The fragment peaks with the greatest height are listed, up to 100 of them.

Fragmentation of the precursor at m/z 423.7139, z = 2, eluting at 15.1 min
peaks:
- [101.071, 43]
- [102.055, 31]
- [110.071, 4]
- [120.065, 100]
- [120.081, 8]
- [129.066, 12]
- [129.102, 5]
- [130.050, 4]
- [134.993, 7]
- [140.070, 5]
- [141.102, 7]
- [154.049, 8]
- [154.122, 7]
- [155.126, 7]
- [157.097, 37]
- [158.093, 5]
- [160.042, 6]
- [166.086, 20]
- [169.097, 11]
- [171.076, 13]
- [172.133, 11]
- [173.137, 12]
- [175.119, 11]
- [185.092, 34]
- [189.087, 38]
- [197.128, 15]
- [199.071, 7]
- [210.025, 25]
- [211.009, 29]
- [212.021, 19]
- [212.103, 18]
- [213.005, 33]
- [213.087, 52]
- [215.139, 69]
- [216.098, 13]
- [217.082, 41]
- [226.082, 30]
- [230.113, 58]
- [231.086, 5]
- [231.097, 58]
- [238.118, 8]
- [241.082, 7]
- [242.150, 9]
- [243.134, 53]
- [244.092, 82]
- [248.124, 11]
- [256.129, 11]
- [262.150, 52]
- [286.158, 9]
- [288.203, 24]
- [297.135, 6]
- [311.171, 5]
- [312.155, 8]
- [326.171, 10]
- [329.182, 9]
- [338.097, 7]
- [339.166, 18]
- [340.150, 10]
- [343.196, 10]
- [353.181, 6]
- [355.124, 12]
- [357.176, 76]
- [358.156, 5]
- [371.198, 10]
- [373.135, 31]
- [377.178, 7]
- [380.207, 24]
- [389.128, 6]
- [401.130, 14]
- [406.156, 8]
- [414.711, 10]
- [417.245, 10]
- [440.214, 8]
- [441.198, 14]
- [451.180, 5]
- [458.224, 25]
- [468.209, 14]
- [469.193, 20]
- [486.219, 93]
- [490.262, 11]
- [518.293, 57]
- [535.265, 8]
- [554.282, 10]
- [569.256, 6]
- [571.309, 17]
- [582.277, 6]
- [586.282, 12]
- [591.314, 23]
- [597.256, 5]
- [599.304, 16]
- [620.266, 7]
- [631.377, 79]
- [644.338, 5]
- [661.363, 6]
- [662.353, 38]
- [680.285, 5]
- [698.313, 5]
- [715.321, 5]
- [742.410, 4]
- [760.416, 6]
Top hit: LENEIQT [98%]
Elemental formula: C35H59N9O15; Matched intensity: 40%; Bond coverage: 5 of 6; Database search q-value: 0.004; Protein's organism: Homo sapiens; Neutral mass: 845.413 Da
Marked peaks: 101.07 (immonium Q); 102.06 (y1-H2O); 120.07 (y1); 215.14 (a2); 230.11 (y2-H2O); 231.10 (y2-NH3); 243.13 (b2); 248.12 (y2); 329.18 (a3); 339.17 (b3-H2O); 340.15 (b3-NH3); 343.20 (y3-H2O); 355.12 (int(ENE-H2O)); 357.18 (b3); 373.14 (int(ENE)); 414.71 (p-H2O^2+); 458.22 (a4); 468.21 (b4-H2O); 469.19 (b4-NH3); 486.22 (b4); 571.31 (a5); 582.28 (b5-NH3); 586.28 (y5-H2O); 599.30 (b5); 715.32 (y6-H2O)

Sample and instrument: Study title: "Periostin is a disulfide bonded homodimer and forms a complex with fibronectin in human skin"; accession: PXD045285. The sample was sourced from Homo sapiens. Sample details: material: dermal fibroblasts; fraction: gel band 2; extract: silver-stained gel band, in-gel tryptic digest. The digest was prepared with trypsin. The spectra come from Orbitrap Eclipse, and fragmentation was by HCD.